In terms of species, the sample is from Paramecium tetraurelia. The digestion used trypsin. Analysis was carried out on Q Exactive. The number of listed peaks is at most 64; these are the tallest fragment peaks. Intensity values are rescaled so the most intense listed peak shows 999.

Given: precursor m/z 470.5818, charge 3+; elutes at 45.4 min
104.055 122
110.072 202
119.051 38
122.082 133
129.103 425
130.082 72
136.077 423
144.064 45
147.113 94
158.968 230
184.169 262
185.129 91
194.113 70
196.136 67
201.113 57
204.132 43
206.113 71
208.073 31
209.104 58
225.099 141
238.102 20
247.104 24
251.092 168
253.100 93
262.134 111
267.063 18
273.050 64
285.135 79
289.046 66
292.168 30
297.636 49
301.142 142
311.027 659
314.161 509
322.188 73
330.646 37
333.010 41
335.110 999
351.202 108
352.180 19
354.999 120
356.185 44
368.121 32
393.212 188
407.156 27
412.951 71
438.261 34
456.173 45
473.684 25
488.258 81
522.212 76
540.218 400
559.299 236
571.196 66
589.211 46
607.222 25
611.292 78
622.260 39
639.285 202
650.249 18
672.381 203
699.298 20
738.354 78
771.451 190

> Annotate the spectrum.
Imm-H: 110.072
y1-H2O: 129.103
y1: 147.113
y2: 204.132
b2: 225.099
internal-IAH: 322.188
y3: 351.202
y4: 488.258
b6-H2O: 522.212
b6: 540.218
y5: 559.299
a7: 611.292
b7-NH3: 622.260
b7: 639.285
y6: 672.381
b8: 738.354
y7: 771.451

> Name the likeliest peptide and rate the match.
SHGSNGVVIAHFGK
Estimated probability: 0.99
Other contenders: none

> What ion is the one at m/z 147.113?
Ion: y1. m/z: 147.113. Corresponds to the last residue (K), charge 1+.

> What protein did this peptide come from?
60S ribosomal protein L35a (GSPATT00015172001, A0DB61), residues 96 to 109.